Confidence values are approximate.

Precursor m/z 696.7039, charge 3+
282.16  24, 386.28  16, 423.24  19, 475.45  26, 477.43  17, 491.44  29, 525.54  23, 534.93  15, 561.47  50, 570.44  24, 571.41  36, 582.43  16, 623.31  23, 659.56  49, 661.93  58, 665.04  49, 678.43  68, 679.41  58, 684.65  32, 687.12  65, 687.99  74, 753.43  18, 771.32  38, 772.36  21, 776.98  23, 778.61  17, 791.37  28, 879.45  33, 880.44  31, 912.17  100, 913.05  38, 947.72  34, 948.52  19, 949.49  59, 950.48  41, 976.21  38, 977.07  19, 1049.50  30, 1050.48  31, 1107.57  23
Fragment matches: y6 at 582.43 | y10 at 949.49 | y10++ at 475.45 | y12 at 1107.57 | y14++ at 659.56 | y19++ at 912.17 | y20++ at 947.72 | y21++ at 976.21 | b8++ at 386.28 | b10++ at 491.44 | b11++ at 534.93 | b12++ at 570.44 | y4-NH3 at 423.24 | b8-H2O at 753.43 | b12-H2O++ at 561.47 | b8 or y16++ at 771.32 | y10 isotope at 950.48
Potential peptides:
1) HGAPSPSHPISAPQAAAAAALR(+10) - 90%
Modified residues: a heavy SILAC label on R22
Molecular formula: C84[13C]6H144N26[15N]4O27
Monoisotopic mass: 2087.0900 Da
Bond coverage: 8 of 21
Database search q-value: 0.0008
Measured neutral mass: 2087.090 Da
Order not shown by the fragments: P4-H8, P9-I10, P13-A16, A17-R22

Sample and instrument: Species sampled: Homo sapiens. Conditions of this sample: strain: 293T; material: cell lysate; extract: streptavidin affinity purification. Proteolysis was carried out with trypsin. Instrument | LTQ Orbitrap Velos. Fragment masses are of low resolution, good to about 0.5 m/z.